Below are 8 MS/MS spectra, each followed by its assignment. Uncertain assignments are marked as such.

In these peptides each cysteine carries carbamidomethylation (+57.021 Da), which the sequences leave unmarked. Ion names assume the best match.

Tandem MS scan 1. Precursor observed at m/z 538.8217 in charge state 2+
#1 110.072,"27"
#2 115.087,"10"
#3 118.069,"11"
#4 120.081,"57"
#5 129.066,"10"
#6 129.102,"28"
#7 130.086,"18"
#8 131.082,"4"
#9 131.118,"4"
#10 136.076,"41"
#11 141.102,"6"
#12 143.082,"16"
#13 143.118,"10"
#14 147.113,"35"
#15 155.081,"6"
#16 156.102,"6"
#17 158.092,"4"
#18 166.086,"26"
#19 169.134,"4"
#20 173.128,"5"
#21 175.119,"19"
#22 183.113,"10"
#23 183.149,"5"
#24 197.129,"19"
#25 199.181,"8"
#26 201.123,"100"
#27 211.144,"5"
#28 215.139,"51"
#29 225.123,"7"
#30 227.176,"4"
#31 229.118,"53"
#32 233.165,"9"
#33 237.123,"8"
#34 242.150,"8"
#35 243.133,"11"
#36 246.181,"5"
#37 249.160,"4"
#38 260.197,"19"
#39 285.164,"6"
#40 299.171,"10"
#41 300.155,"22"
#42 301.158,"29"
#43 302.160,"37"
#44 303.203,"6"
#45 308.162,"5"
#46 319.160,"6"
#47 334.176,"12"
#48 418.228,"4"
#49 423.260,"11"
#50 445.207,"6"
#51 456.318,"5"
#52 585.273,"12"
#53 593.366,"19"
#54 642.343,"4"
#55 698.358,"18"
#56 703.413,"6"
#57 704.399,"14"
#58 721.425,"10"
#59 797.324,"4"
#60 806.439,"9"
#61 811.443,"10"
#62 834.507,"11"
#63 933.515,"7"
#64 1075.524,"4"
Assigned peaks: [(147.113, "y1 +K"), (260.197, "y2 +L"), (423.260, "y3 +Y"), (593.366, "y5 +GL"), (721.425, "y6 +Q"), (834.507, "y7 +I"), (243.133, "b2 +EI"), (129.102, "y1-H2O"), (130.086, "y1-NH3"), (704.399, "y6-NH3"), (225.123, "b2-H2O"), (215.139, "a2"), (299.171, "IQG internal"), (334.176, "GLY internal"), (136.076, "imm. Y")]
Candidate: EIIQGLYLK
Conf.: probable
Formula: C51H85N11O14

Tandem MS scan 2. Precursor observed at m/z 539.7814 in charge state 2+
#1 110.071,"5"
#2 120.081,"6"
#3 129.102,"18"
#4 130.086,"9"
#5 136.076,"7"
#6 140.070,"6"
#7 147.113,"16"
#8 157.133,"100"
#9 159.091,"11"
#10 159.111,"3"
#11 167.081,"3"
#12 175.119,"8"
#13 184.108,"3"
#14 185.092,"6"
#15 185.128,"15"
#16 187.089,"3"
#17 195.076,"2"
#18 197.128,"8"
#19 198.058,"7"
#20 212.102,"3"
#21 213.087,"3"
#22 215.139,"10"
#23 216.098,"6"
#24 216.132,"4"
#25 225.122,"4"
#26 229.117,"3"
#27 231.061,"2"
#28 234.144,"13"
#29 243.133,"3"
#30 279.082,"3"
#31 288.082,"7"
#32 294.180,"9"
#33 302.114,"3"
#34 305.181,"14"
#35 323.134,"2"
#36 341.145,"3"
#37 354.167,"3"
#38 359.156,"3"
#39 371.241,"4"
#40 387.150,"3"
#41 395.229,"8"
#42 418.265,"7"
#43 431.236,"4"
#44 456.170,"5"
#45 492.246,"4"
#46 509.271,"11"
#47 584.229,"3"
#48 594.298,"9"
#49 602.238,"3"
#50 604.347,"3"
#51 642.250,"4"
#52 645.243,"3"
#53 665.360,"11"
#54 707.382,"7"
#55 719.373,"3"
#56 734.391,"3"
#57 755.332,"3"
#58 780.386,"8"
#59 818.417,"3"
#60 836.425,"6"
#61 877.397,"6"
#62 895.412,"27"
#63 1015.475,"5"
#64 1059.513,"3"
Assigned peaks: [(175.119, "y1 +R"), (431.236, "y3 +QQ"), (594.298, "y4 +Y"), (707.382, "y5 +L"), (836.425, "y6 +E"), (243.133, "b2 +EL"), (818.417, "y6-H2O"), (225.122, "b2-H2O"), (354.167, "b3-H2O"), (215.139, "a2"), (136.076, "imm. Y")]
Candidate: ELELYQQR
Conf.: probable
Formula: C47H75N13O16

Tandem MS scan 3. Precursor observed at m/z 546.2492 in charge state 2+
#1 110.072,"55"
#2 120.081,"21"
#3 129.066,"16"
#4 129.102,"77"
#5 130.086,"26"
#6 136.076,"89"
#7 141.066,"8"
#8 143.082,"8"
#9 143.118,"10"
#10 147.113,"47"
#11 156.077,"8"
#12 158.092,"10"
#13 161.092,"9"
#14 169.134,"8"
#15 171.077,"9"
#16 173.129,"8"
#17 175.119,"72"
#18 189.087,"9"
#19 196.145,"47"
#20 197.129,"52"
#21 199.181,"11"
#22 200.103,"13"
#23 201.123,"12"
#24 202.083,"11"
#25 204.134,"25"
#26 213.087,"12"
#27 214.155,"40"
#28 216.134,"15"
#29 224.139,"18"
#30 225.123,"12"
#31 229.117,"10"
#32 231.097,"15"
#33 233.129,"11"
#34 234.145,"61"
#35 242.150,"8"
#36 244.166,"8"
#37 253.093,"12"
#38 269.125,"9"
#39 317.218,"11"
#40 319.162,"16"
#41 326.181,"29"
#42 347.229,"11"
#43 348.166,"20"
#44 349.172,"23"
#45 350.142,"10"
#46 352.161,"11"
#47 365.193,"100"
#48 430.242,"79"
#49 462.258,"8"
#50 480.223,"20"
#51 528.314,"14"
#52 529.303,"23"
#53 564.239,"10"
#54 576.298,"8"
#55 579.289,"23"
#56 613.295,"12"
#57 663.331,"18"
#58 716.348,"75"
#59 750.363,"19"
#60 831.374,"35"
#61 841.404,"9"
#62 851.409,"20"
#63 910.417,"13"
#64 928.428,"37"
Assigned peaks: none
Candidate: unassigned

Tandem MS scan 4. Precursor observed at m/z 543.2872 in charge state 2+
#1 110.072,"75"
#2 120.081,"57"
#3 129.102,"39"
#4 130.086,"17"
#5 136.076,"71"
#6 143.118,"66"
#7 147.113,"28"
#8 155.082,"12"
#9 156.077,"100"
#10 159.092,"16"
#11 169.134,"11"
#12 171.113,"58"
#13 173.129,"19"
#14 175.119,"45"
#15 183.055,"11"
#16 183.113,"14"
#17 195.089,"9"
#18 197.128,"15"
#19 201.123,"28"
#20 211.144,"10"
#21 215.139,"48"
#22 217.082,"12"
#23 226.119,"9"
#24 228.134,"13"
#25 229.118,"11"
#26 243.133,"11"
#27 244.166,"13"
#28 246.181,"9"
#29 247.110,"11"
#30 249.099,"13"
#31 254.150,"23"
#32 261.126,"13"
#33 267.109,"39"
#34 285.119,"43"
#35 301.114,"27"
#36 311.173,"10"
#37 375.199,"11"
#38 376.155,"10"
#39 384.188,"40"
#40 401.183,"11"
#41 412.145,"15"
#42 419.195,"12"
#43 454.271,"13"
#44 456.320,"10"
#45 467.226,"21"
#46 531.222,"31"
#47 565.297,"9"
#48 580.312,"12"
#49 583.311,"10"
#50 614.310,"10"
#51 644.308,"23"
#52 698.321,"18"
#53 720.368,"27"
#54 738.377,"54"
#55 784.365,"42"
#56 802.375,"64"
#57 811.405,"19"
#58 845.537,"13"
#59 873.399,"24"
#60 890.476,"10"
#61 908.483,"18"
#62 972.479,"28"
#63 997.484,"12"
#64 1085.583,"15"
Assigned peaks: none
Candidate: no reliable match

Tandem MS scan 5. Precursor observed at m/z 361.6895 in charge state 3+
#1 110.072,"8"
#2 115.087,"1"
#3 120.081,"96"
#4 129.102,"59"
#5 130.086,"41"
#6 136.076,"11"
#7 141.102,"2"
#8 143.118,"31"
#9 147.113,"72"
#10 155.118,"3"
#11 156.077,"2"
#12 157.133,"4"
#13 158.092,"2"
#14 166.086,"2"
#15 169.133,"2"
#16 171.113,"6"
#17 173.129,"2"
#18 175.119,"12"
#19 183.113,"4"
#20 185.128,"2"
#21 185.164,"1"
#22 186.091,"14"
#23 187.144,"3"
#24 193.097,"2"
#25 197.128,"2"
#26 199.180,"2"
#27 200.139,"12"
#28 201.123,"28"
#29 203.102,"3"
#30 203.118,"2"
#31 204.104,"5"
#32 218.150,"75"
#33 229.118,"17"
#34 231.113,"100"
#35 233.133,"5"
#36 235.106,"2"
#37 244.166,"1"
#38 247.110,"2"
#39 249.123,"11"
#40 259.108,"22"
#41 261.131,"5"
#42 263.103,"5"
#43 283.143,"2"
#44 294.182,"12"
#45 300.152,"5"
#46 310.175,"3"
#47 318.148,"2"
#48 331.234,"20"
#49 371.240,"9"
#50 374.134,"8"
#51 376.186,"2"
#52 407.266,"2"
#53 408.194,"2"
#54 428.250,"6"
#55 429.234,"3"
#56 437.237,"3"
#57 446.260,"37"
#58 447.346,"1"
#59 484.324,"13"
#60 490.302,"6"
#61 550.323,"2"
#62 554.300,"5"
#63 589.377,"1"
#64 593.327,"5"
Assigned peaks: none
Candidate: no reliable match

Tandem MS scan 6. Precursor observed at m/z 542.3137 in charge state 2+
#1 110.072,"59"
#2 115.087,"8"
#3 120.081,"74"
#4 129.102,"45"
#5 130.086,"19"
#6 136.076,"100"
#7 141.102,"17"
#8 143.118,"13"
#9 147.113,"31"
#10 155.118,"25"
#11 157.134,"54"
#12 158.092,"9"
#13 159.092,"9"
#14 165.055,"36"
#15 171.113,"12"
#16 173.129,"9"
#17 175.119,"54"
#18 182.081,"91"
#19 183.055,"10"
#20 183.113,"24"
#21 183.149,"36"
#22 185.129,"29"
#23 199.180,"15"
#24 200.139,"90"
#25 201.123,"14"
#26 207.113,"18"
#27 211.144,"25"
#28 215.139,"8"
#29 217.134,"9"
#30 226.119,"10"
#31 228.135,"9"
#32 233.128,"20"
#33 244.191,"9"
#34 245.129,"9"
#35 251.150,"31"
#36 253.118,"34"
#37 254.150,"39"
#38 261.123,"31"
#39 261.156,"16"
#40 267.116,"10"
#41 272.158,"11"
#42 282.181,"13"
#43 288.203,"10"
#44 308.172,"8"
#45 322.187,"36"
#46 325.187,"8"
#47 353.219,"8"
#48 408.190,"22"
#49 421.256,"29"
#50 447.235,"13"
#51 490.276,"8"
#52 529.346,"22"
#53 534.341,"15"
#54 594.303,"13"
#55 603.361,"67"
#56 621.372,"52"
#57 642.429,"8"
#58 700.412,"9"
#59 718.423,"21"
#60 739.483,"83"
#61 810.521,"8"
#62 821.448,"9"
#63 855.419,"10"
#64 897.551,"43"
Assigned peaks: none
Candidate: unassigned

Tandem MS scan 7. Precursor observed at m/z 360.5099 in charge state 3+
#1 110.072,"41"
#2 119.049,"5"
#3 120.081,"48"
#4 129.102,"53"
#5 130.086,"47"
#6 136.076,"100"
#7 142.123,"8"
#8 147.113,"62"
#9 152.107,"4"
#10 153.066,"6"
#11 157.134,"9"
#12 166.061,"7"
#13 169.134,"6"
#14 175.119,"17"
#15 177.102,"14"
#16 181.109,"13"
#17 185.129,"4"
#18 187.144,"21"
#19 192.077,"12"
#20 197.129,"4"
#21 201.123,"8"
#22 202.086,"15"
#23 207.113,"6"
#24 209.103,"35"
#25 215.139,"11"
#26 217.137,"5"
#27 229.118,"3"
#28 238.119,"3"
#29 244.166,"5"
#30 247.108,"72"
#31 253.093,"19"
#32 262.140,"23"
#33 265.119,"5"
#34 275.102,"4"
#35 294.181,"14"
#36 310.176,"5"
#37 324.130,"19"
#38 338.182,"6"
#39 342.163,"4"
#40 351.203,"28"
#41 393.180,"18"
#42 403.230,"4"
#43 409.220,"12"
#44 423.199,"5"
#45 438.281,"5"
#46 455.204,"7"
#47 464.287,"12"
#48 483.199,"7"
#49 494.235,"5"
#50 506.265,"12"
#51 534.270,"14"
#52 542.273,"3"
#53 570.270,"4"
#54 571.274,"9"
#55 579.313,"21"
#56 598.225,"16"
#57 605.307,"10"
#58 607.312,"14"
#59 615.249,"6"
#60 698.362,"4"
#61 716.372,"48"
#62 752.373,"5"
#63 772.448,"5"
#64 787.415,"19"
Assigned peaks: [(147.113, "y1 +K"), (294.181, "y2 +F"), (351.203, "y3 +G"), (464.287, "y4 +I"), (579.313, "y5 +D"), (716.372, "y6 +H"), (787.415, "y7 +A"), (129.102, "y1-H2O"), (130.086, "y1-NH3"), (698.362, "y6-H2O"), (275.102, "b2-H2O"), (483.199, "b4-H2O"), (598.225, "b5-H2O"), (265.119, "a2"), (181.109, "AH-CO internal"), (201.123, "DI-CO internal"), (209.103, "AH internal"), (229.118, "DI internal"), (253.093, "HD internal"), (324.130, "AHD internal"), (423.199, "HDIG internal"), (110.072, "imm. H"), (120.081, "imm. F"), (136.076, "imm. Y")]
Candidate: EYAHDIGFK
Conf.: confident
Formula: C50H70N12O15

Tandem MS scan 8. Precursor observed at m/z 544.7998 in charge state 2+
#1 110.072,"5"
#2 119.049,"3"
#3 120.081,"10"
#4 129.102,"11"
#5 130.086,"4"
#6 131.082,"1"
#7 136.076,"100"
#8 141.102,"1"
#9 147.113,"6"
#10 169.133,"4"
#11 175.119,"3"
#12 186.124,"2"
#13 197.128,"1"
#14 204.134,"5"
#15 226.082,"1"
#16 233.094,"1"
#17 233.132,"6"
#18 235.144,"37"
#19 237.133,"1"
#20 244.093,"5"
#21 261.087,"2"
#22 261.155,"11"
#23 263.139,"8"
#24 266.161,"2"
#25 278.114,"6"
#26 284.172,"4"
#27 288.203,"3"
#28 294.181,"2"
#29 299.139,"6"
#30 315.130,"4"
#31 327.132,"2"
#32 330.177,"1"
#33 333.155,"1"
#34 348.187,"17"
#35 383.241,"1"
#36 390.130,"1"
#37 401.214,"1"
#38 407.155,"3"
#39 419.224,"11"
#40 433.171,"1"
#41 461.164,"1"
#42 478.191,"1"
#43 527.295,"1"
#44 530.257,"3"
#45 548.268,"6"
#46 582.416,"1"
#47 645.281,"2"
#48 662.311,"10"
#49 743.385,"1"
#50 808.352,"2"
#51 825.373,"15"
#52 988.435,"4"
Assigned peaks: [(147.113, "y1 +K"), (284.172, "y2 +H"), (383.241, "y3 +V"), (129.102, "y1-H2O"), (130.086, "y1-NH3"), (266.161, "y2-H2O"), (197.128, "b2-CH4SO"), (233.132, "a2"), (110.072, "imm. H"), (120.081, "imm. F")]
Candidate: M[+15.9949]LNAFIVHK
Conf.: likely

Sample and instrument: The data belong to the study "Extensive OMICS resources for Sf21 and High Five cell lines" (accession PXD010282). Species listed for the study: Spodoptera frugiperda and Trichoplusia ni. Sample conditions: strain: Sf21; material: cells; extract: tryptic peptides, high pH reversed-phase prefractionated; method: MaxQuant Andromeda peak list, HCD FTMS. Protein cleavage by trypsin. The software merged each recognised isotope cluster into one peak at charge 1.